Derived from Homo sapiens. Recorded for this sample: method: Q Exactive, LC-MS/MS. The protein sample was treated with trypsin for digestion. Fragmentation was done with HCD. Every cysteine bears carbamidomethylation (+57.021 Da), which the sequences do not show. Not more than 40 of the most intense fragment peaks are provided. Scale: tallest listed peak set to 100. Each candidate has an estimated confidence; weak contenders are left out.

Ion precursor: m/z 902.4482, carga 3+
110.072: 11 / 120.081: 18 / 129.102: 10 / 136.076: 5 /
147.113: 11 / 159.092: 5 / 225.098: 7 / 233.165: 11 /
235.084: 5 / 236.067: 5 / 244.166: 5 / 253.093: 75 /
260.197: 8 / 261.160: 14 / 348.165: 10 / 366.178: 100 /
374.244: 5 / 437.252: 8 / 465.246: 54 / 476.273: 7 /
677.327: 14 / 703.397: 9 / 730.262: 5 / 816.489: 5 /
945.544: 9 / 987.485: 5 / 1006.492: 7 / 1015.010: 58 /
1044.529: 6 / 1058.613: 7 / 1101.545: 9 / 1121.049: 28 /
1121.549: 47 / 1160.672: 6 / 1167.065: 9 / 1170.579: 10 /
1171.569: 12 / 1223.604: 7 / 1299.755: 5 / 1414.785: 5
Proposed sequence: DHLVPDPGCHYDQLIEINLSELK (very strong, 99%)
PTMs: only the fixed ones
Chemical formula: C119H185N31O39S
Theoretical neutral mass: 2704.3167 Da
Error: +2.3 ppm
Bonds covered: 12 of 22
Organism: Homo sapiens
Observed mass: 2704.323 Da
Residues whose order the peaks leave open: D1-H2, P5-D6, P7-Y11, Q13-L14, I15-E16, N18-L19, S20-E21
Fragment ions: imm. H = 110.07, y1-H2O = 129.10, imm. Y = 136.08, y1 = 147.11, a2 = 225.10, b2-H2O = 235.08, b2 = 253.09, y2 = 260.20, b3-H2O = 348.17, b3 = 366.18, a4 = 437.25, b4 = 465.25, y4 = 476.27, b6 = 677.33, y6 = 703.40, int. PGCHYD = 730.26, y7 = 816.49, y17-NH3^2 = 1006.49, y17^2 = 1015.01, y9 = 1058.61, y19^2 = 1121.05, y19^2 isotope = 1121.55, y20^2 = 1170.58, y11 = 1299.76, y12 = 1414.79